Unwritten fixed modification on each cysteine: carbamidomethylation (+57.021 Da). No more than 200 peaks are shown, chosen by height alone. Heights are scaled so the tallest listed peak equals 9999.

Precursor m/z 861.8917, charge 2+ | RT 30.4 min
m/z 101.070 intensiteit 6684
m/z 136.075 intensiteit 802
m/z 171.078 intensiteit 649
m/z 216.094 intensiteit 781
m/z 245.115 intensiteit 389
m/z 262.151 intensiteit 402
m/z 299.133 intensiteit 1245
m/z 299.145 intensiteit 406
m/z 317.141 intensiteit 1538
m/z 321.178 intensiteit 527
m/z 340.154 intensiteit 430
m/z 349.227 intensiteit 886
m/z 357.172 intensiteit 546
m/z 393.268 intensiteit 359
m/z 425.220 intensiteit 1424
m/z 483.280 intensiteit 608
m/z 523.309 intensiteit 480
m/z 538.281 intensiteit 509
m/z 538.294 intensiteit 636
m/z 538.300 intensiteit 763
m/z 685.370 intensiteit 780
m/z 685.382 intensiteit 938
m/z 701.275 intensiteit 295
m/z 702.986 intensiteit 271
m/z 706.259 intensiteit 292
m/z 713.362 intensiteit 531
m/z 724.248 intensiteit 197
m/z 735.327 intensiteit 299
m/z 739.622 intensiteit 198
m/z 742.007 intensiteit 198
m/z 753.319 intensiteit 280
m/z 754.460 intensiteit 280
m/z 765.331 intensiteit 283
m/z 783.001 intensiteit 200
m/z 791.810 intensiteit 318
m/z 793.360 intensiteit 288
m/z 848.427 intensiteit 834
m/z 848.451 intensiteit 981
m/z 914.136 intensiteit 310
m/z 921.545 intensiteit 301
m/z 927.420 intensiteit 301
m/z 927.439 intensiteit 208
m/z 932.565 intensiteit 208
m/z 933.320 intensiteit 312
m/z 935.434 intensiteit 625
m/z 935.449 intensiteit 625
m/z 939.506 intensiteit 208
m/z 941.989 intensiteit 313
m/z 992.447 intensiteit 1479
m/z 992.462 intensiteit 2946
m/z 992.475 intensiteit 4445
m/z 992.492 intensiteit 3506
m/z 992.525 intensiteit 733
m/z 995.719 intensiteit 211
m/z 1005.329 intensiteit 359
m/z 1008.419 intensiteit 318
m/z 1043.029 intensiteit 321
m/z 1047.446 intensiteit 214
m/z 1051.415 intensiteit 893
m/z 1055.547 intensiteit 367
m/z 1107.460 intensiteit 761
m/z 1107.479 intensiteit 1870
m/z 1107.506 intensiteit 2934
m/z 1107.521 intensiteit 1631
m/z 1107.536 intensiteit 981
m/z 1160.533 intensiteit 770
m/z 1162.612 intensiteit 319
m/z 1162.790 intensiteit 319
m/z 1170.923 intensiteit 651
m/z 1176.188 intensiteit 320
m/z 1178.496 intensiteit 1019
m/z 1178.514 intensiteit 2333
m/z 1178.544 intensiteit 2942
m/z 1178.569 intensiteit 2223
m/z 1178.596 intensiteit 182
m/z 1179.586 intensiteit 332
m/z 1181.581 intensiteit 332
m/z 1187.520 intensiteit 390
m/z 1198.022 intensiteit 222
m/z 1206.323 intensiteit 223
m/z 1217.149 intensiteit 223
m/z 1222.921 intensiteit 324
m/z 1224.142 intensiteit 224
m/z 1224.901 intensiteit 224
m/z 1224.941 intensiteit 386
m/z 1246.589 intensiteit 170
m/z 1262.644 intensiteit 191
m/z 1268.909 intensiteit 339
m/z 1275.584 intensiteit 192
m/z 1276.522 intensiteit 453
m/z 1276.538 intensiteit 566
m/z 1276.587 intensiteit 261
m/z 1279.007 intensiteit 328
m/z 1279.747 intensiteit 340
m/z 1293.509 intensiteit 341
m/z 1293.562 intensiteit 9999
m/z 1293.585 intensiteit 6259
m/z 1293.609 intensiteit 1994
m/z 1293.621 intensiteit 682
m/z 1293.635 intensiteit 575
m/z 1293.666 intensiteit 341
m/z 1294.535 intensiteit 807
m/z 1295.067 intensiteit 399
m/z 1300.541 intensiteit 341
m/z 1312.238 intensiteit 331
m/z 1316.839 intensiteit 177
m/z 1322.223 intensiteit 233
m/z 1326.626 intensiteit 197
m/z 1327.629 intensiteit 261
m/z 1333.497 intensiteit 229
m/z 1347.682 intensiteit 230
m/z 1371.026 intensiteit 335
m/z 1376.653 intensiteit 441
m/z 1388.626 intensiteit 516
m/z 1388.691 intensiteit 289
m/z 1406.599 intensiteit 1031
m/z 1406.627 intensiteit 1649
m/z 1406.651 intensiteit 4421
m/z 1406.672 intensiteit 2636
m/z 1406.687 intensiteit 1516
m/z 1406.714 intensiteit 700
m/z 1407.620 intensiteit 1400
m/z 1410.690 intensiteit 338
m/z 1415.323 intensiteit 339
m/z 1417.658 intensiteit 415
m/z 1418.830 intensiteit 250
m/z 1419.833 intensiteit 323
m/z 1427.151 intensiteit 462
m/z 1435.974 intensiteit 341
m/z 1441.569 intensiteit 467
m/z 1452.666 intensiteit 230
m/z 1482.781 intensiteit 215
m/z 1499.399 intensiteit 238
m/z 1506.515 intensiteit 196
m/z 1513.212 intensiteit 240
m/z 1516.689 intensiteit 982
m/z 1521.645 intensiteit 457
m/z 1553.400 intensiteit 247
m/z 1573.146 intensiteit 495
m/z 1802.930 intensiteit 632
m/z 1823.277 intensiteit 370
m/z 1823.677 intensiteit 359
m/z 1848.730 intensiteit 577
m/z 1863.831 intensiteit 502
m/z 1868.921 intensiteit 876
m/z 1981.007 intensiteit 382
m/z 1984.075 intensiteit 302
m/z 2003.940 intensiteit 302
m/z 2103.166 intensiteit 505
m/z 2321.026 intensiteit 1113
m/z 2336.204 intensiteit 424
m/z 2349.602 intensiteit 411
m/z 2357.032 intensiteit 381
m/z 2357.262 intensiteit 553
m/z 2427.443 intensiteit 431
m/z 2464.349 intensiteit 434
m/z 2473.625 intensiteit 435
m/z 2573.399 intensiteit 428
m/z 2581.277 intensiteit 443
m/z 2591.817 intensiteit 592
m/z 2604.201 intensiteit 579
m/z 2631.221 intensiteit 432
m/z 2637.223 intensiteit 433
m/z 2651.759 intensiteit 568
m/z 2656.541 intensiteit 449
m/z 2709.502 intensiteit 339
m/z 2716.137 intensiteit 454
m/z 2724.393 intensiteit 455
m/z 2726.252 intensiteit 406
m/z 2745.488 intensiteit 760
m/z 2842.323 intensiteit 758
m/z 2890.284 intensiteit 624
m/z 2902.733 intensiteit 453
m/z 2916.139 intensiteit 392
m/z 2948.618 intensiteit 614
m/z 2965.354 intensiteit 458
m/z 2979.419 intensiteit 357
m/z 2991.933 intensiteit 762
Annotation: 101.070: imm(Q); 1293.585: y(11); 1406.651: y(12); 992.492: y(8); 1178.544: y(10); 1107.506: y(9); 317.141: b(3); 425.220: y(3); 299.133: b(3)-H2O; 1516.689: y(13)-H2O; 848.427: y(6); 136.075: imm(Y); 685.370: y(5); 1160.533: y(10)-H2O; 538.300: y(4); 171.078: b(2)-H2O; 935.449: y(7); 1276.538: y(11)-NH3; 1388.626: y(12)-H2O; 262.151: y(2); 1276.587: y(11)-H2O+i; 1275.584: y(11)-H2O
Hits:
- TSQLDADGSYFLYSR | 0.99
PTMs: none
Calculated monoisotopic mass: 1721.7897 Da
Mass error: -12.1 ppm
Backbone bonds with an ion: 11 of 14
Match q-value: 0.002
Termini: one end was not made by the enzyme

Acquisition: Enzyme used for proteolysis: trypsin. For these measurements the instrument was TripleTOF 6600.